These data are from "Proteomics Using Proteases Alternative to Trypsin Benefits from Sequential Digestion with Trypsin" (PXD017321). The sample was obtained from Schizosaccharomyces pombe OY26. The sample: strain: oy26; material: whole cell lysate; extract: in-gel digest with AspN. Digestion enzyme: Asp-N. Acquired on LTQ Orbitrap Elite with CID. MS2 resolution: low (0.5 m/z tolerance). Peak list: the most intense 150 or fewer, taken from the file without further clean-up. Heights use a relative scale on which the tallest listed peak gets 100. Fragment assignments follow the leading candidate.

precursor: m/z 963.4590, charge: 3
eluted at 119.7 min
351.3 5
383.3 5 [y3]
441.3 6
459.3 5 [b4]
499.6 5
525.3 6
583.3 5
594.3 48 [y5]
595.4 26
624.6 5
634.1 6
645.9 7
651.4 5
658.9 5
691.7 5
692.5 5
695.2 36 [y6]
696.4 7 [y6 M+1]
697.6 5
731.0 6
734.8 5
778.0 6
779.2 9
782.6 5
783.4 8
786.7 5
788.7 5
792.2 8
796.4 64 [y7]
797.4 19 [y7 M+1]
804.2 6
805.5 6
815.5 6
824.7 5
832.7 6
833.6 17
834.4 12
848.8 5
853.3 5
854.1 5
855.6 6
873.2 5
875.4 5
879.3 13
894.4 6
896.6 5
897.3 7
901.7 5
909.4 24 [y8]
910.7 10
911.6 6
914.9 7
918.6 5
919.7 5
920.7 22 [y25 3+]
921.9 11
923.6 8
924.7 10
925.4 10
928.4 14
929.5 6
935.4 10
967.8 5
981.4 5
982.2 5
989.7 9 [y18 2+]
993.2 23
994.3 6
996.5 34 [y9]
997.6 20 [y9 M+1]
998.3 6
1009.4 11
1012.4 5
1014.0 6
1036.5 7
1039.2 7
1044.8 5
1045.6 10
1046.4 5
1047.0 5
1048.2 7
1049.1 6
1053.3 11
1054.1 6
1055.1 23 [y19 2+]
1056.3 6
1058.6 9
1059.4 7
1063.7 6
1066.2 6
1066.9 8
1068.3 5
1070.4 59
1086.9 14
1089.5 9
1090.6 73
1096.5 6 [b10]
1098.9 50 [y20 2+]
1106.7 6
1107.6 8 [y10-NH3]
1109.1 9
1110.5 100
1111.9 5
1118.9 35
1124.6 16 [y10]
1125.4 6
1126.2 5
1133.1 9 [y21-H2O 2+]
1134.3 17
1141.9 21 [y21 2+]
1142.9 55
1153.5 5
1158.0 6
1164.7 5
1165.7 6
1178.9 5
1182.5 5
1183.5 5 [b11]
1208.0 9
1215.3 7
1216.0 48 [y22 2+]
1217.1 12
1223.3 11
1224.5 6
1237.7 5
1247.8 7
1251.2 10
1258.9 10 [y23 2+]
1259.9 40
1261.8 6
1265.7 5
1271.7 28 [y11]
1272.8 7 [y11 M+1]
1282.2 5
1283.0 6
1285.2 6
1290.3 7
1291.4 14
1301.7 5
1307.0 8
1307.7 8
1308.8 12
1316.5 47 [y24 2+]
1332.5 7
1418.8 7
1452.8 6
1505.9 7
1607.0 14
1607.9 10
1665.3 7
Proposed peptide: [+42.0106]-SKNSFSSMANSVTSFFQSLTTPNRHA - secure, 99%
Modifications: acetylation on the N-terminus
Elemental formula: C124H190N36O42S
Calculated monoisotopic mass: 2887.3559 Da
Precursor error: -0.3 ppm
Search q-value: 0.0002
Protein's organism: Schizosaccharomyces pombe
Neutral mass: 2887.355 Da
Residues whose order the peaks leave open: A9-N10, V12-F15, P22-N23, R24-A26